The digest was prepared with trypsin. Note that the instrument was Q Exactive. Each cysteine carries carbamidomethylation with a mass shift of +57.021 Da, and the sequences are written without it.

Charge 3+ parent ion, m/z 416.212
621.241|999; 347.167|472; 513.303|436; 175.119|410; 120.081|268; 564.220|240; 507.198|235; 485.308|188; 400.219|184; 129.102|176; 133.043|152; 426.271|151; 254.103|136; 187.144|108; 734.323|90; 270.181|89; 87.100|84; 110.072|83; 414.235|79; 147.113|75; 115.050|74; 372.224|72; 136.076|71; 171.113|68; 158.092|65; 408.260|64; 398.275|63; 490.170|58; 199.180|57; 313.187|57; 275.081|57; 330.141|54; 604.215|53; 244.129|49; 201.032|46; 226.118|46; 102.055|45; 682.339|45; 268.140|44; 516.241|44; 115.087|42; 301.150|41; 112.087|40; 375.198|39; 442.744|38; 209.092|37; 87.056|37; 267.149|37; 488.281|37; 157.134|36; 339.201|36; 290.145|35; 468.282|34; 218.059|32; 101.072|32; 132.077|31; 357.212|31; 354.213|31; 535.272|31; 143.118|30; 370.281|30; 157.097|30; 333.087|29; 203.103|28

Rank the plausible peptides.
DKGVLLGGCGDR
Posterior probability: 98%

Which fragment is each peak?
87.056 -> GG-CO internal; 112.087 -> immonium R-NH3; 115.050 -> GG internal; 129.102 -> GV-CO internal; 133.043 -> immonium C(cam); 143.118 -> LG-CO internal; 157.097 -> GV internal; 158.092 -> y1-NH3; 171.113 -> LG internal; 175.119 -> y1; 218.059 -> GC internal; 226.118 -> b2-H2O; 244.129 -> b2; 254.103 -> y4²⁺; 270.181 -> GVL internal; 275.081 -> GGC internal; 290.145 -> y2; 301.150 -> b3; 330.141 -> y3-NH3; 333.087 -> CGD internal; 347.167 -> y3; 372.224 -> a4; 398.275 -> KGVL internal; 400.219 -> b4; 485.308 -> a5; 490.170 -> y4-NH3; 507.198 -> y4; 513.303 -> b5; 564.220 -> y5; 604.215 -> y6-NH3; 621.241 -> y6; 734.323 -> y7

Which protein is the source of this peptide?
4-aminobutyrate aminotransferase, mitochondrial (abat, A0A8C4DWV3), residues 466 to 477.

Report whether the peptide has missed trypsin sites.
1, located after K2.

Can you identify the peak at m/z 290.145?
Identity of m/z 290.145: y2 - the last 2 residues (DR), charge 1+.